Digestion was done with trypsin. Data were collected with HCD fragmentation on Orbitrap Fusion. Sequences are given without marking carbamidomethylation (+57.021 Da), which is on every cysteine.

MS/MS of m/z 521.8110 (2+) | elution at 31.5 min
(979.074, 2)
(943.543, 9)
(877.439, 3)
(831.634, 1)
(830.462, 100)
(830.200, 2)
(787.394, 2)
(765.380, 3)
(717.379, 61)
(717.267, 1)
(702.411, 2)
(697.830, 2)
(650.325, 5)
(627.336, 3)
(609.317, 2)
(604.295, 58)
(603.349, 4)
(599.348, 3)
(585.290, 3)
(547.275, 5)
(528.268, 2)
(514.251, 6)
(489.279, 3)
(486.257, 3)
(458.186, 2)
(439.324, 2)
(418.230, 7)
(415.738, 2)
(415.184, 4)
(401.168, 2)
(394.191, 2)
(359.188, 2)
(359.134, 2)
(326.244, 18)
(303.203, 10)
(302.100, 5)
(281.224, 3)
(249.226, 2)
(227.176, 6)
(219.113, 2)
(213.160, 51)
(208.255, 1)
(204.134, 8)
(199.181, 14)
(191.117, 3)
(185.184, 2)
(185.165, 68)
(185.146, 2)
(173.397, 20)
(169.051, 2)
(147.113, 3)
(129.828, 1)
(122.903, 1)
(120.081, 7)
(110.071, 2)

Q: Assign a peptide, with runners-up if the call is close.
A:
* VIILGEDVGK: 99%

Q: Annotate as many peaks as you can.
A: y1+ (147.113); y2+ (204.134); y3+ (303.203); y4+ (418.230); y5+ (547.275); y6+ (604.295); y7+ (717.379); y8+ (830.462); y8++ (415.738); y9+ (943.543); b2+ (213.160); b3+ (326.244); b4+ (439.324); a2+ (185.165); II-CO internal (199.181); II internal (227.176); GED internal (302.100); GEDV internal (401.168); LGED internal (415.184)

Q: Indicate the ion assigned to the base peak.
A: The peak at m/z 830.462 is the ion y8+, which here means the last 8 residues (ILGEDVGK), charge 1+.

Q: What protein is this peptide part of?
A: Pyruvate dehydrogenase E1 component subunit beta (pdhB, A0A0D8FUC0), residues 24 to 33.

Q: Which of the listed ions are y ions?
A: y1, y2, y3, y4, y5, y6, y7, y8 and y9.